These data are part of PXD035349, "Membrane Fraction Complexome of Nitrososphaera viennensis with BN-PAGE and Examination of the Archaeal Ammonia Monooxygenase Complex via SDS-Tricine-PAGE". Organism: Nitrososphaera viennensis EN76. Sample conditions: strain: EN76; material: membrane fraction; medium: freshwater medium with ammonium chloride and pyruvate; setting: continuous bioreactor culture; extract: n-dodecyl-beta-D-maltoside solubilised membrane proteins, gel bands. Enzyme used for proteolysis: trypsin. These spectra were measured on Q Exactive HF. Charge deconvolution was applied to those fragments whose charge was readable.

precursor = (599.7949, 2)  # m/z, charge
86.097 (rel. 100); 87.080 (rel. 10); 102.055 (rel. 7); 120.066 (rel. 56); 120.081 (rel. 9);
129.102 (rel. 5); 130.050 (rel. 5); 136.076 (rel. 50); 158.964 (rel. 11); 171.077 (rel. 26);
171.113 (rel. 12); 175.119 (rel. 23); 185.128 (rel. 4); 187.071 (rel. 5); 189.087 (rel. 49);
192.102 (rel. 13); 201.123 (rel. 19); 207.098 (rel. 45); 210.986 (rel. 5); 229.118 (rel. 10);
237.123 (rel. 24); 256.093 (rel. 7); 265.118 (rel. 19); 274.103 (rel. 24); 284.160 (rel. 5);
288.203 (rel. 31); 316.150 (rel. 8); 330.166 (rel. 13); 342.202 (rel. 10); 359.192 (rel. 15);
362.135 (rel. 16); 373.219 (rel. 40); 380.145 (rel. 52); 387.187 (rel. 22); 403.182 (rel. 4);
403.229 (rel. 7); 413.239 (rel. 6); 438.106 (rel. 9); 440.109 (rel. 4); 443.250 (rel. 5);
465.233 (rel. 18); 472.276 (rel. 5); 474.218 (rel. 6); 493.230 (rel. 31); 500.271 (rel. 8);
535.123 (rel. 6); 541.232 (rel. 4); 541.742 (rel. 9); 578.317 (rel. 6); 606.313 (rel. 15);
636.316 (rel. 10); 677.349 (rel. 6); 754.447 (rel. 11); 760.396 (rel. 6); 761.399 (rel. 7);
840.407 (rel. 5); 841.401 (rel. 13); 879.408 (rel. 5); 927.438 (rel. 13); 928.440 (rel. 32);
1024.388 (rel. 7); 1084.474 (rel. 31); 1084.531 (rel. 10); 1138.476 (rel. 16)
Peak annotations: 120.066 y1, 207.098 y2, 265.118 b2, 380.145 b3, 493.230 b4, 606.313 b5, 677.349 b6, 879.408 b8, 102.055 y1-H2O, 189.087 y2-H2O, 362.135 b3-H2O, 237.123 a2, 465.233 a4, 578.317 a5, 185.128 IA internal, 201.123 IS internal, 229.118 DL internal, 256.093 ASD-H2O internal, 274.103 ASD internal, 316.150 SDI internal, 330.166 TDL internal, 342.202 DLI internal, 387.187 IASD internal, 403.182 SDIS internal, 413.239 DLIA internal, 443.250 TDLI internal, 86.097 imm(L/I), 136.076 imm(Y)
Match: YTDLIASDIST, probability 0.99
Chemical formula: C52H83N11O21; Mass error: -1.0 ppm; Intensity explained: 59%; Measured neutral mass: 1197.575 Da; Peptide ends: one end was not made by the enzyme